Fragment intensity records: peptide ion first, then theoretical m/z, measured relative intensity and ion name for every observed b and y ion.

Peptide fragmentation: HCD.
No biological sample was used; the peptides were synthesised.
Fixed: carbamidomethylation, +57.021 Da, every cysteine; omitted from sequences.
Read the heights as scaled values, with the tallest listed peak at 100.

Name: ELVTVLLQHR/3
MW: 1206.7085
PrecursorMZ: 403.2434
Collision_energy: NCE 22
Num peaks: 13
175.119 3 y1
243.134 4 b2
277.164 4 y4^2
312.178 4 y2
333.706 27 y5^2
383.240 29 y6^2
433.764 100 y7^2
440.236 12 y3
483.298 46 y8^2
539.840 2 y9^2
553.320 14 y4
666.405 18 y5
765.473 3 y6

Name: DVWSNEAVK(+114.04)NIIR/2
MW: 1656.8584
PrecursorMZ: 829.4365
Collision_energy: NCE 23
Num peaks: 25
175.119 21 y1
215.103 4 b2
288.203 16 y2
401.182 15 b3
401.287 7 y3
488.214 11 b4
515.330 29 y4
585.833 3 y9^2
602.257 2 b5
629.349 16 y10^2
722.389 100 y11^2
731.299 17 b6
757.468 50 y5
771.923 9 y12^2
802.337 15 b7
856.536 24 y6
901.405 13 b8
927.573 33 y7
1056.616 18 y8
1143.543 7 b9
1170.659 22 y9
1257.691 32 y10
1370.670 5 b11
1443.770 3 y11
1483.754 6 b12

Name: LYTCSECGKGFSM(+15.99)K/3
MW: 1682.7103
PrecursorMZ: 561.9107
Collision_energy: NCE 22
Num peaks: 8
277.155 15 b2
378.202 2 b3
550.231 1 b9^2
573.750 6 y10^2
653.765 12 y11^2
695.792 2 b12^2
704.289 100 y12^2
785.820 16 y13^2

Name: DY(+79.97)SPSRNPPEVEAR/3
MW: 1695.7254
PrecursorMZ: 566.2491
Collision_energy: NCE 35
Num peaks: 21
175.119 18 y1
246.156 46 y2
350.685 18 y6^2
359.064 54 b2
375.199 9 y3
393.645 1 b6^2
399.211 33 y7^2
446.096 9 b3
450.666 7 b7^2
474.267 26 y4
534.283 4 y9^2
577.799 13 y10^2
603.310 20 y5
626.326 85 y11^2
669.842 100 y12^2
700.362 79 y6
786.282 7 b6
791.357 7 y13^2
797.415 38 y7
900.325 45 b7
911.458 10 y8

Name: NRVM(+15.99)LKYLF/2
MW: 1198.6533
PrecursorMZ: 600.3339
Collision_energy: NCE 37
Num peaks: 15
166.086 41 y1
259.131 10 b4^2
271.151 18 b2
279.170 44 y2
370.220 17 b3
379.721 6 b6^2
442.234 1 y3
461.252 65 b7^2
517.255 54 b4
517.794 14 b8^2
570.329 4 y4
630.339 100 b5
758.434 75 b6
921.497 25 b7
1034.582 1 b8

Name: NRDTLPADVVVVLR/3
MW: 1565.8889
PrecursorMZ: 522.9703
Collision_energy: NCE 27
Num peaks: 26
175.119 6 y1
243.674 2 y4^2
288.203 7 y2
293.208 7 y5^2
300.659 2 b5^2
342.742 2 y6^2
349.185 13 b6^2
384.704 4 b7^2
387.271 31 y3
442.217 26 b8^2
484.300 45 y9^2
486.340 100 y4
487.226 12 b4
491.751 27 b9^2
541.285 7 b10^2
585.408 89 y5
590.820 2 b11^2
600.310 93 b5
684.477 16 y6
768.400 11 b7
799.504 26 y7
870.541 11 y8
883.427 65 b8
967.594 9 y9
982.495 27 b9
1081.564 4 b10

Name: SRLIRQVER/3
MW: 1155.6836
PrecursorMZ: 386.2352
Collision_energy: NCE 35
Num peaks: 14
175.119 83 y1
244.140 47 b2
304.162 47 y2
313.708 28 b5^2
344.198 17 y5^2
357.224 55 b3
377.738 26 b6^2
400.741 40 y6^2
403.230 40 y3
457.283 100 y7^2
470.309 33 b4
491.793 10 b8^2
531.289 40 y4
626.410 14 b5

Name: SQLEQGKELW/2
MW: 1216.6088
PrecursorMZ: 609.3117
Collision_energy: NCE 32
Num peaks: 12
205.097 37 y1
216.098 100 b2
318.181 9 y2
329.182 23 b3
458.225 8 b4
632.340 18 y5
643.305 5 b6
760.399 14 y6
889.441 18 y7
900.442 24 b8
1002.525 29 y8
1013.526 16 b9

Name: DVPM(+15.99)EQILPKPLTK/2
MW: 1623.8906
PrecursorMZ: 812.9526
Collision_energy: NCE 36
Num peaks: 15
147.113 11 y1
215.103 2 b2
248.160 28 y2
361.245 6 y3
458.297 100 y4
586.392 9 y5
657.378 2 y11^2
683.445 77 y6
705.905 24 y12^2
796.529 42 y7
909.613 18 y8
1037.672 8 y9
1166.714 21 y10
1313.750 3 y11
1410.802 2 y12

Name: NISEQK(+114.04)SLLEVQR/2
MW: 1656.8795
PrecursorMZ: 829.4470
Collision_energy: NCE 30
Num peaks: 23
175.119 16 y1
228.134 48 b2
303.178 29 y2
315.166 8 b3
402.246 33 y3
444.209 6 b4
531.289 50 y4
572.267 6 b5
607.846 16 y9^2
644.373 46 y5
672.367 7 y10^2
715.884 72 y11^2
757.457 26 y6
772.426 47 y12^2
814.405 13 b6
844.489 100 y7
1014.521 6 b8
1086.627 51 y8
1127.605 6 b9
1214.685 32 y9
1256.648 5 b10
1343.728 15 y10
1430.760 47 y11

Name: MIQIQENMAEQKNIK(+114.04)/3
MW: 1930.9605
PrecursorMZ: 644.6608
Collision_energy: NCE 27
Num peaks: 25
245.132 43 b2
261.156 100 y1
373.190 58 b3
374.240 24 y2
472.762 6 y7^2
486.274 10 b4
488.283 16 y3
538.282 11 y8^2
595.303 13 y9^2
614.333 9 b5
616.378 16 y4
659.825 6 y10^2
723.854 26 y11^2
743.376 8 b6
744.436 27 y5
780.396 33 y12^2
836.413 33 b14^2
844.425 52 y13^2
857.419 24 b7
873.479 56 y6
900.967 10 y14^2
944.516 36 y7
1075.556 12 y8
1189.599 12 y9
1318.642 7 y10